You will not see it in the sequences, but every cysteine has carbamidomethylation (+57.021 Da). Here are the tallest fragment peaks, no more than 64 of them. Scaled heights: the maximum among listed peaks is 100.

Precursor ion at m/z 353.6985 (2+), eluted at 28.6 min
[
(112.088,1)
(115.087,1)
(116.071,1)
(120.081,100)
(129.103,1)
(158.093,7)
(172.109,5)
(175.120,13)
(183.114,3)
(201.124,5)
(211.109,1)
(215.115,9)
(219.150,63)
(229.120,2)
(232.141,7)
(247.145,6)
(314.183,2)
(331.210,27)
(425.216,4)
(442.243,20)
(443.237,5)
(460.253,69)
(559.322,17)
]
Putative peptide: FVEVGR, probability 99%
PTMs: none | Molecular formula: C32H51N9O9 | Share of listed intensity explained: 95% | Bond coverage: 5 of 5 | Observed mass: 705.382 Da | Residues the ladder does not order: none
Assignments: 112.088 is imm. R-NH3, 120.081 is imm. F, 158.093 is y(1)-NH3, 175.120 is y(1), 201.124 is VE-CO internal, 211.109 is VE-H2O internal, 215.115 is y(2)-NH3, 219.150 is a(2), 229.120 is VE internal, 232.141 is y(2), 247.145 is b(2), 314.183 is y(3)-NH3, 331.210 is y(3), 442.243 is y(4)-H2O, 460.253 is y(4), 559.322 is y(5)

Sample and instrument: Sample source (organism): Homo sapiens. Fragmentation | HCD.